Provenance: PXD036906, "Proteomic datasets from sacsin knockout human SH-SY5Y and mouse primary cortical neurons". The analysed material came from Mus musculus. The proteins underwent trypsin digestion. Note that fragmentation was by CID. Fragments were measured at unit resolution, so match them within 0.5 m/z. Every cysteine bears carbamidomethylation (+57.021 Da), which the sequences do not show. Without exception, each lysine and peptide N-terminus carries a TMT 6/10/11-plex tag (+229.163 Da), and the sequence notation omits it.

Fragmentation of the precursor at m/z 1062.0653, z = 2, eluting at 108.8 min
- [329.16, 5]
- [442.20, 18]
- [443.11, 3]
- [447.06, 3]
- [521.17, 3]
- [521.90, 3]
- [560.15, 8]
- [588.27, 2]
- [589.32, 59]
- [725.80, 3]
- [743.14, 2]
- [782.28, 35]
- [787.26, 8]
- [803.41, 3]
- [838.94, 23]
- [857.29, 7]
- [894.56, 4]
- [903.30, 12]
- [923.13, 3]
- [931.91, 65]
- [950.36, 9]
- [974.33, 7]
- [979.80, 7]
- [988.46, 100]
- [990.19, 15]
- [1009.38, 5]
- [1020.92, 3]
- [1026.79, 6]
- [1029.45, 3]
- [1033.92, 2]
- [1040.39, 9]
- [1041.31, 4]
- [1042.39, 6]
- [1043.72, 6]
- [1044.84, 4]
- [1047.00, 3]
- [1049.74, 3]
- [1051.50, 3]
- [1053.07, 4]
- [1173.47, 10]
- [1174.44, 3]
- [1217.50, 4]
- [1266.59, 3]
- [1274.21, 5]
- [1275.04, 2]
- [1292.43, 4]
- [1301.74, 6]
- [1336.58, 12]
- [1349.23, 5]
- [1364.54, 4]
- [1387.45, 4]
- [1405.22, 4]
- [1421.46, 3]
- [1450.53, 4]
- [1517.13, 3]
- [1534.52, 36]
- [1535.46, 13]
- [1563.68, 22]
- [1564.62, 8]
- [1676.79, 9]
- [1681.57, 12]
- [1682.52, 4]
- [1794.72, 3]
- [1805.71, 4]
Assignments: y4 447.06, y5 +L 560.15, y7 +NI 787.26, y8 +Y 950.36, y11 +STQ 1266.59, y14 +PGN 1534.52, y15 +F 1681.57, y16 +L 1794.72, b1 +V 329.16, b2 +L 442.20, b3 +F 589.32, b6 +PGN 857.29, b9 +STQ 1173.47, b10 +Y 1336.58, b11 +N 1450.53, b12 +I 1563.68, b13 +L 1676.79, b14 +E 1805.71, precursor-H2O^2+ 1053.07, b2 13C 443.11, b9 13C 1174.44, y14 13C 1535.46, b12 13C 1564.62, y15 13C 1682.52
Shortlist: {"VLFPGNSTQYNILEGLE": "99%"}
Mods: only the fixed ones | Molecular formula: C94[13C]4H152N21[15N]O30 | Calculated mass: 2122.1149 Da | Precursor mass error: +0.5 ppm | Explained intensity: 41% | Backbone bonds with an ion: 10 of 16 | Taxon: Mus musculus | Precursor neutral mass: 2122.116 Da | Termini: one end was not made by the enzyme | Order not fixed by the main ion series: P4-N6, S7-Q9, G15-E17